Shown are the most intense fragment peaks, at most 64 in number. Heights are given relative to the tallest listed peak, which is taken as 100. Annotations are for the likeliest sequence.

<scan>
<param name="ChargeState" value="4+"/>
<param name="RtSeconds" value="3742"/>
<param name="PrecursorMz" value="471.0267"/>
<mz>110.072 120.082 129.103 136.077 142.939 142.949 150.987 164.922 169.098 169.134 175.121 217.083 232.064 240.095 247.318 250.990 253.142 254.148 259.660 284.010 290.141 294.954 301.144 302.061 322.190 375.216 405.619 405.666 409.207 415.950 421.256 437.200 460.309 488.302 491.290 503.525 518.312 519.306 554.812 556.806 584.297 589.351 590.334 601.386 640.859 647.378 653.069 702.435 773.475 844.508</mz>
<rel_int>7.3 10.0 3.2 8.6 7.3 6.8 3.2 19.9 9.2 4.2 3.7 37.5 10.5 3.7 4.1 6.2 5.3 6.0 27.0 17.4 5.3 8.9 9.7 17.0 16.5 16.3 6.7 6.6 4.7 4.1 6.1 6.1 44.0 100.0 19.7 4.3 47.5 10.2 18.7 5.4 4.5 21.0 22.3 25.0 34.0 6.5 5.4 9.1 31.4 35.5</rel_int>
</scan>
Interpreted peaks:
110.072	Imm-H
120.082	Imm-F
169.098	int PA
175.121	y1+
259.660	y4++
322.190	y2+
375.216	b3+
421.256	y3+
437.200	int PAMH
460.309	a4+
488.302	b4+
491.290	y9++
518.312	y4+
554.812	b10++
556.806	y10++
589.351	y5+
590.334	b11++
601.386	b5+
640.859	y12++
702.435	y6+
773.475	y7+
844.508	y8+
Rank 1: RAFILPAMHAALAPVFR (confidence 99%)
Molecular formula: C89H141N25O18S
Error: +9.0 ppm
Bond coverage: 13 of 16
Protein's organism: Homo sapiens
Order not shown by the fragments: R1-F3, P6-A7

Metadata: Sample: Homo sapiens. Protease: trypsin. Fragmented by HCD.